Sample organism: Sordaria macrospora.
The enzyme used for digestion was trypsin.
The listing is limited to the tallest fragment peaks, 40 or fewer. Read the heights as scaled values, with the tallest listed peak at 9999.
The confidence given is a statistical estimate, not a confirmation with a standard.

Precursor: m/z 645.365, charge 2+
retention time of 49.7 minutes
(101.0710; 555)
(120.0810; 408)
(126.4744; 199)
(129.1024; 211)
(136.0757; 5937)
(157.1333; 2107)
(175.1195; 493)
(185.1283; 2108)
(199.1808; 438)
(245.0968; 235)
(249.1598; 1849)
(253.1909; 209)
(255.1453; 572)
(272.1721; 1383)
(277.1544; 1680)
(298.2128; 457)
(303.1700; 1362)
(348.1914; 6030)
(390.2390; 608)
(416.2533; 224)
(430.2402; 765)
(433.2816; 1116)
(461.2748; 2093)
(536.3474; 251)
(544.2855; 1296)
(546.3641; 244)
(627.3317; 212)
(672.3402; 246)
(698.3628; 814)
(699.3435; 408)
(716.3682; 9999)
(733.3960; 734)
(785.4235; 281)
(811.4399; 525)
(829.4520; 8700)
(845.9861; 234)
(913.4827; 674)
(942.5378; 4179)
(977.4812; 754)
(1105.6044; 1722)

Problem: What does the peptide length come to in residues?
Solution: Number of residues: 12.

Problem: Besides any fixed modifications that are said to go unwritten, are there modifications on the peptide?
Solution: No, nothing to report.

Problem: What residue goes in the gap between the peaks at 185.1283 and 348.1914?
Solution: Subtraction gives 163.0631, which matches the residue mass of tyrosine (Y) (163.0633).

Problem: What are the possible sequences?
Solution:
1. ALYLIATNGTPR | 99%

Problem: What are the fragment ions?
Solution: 136.0757 Y immonium, 157.1333 a2, 175.1195 y1, 185.1283 b2, 249.1598 int LY-CO, 255.1453 y2-NH3, 272.1721 y2, 277.1544 int LY, 298.2128 int LIA, 348.1914 b3, 390.2390 int LYL, 430.2402 y4, 433.2816 a4, 461.2748 b4, 544.2855 y5, 698.3628 y7-H2O, 699.3435 y7-NH3, 716.3682 y7, 811.4399 y8-H2O, 829.4520 y8, 942.5378 y9, 1105.6044 y10

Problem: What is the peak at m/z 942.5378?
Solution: The ion y9 accounts for m/z 942.5378: the last 9 residues (LIATNGTPR), charge 1+.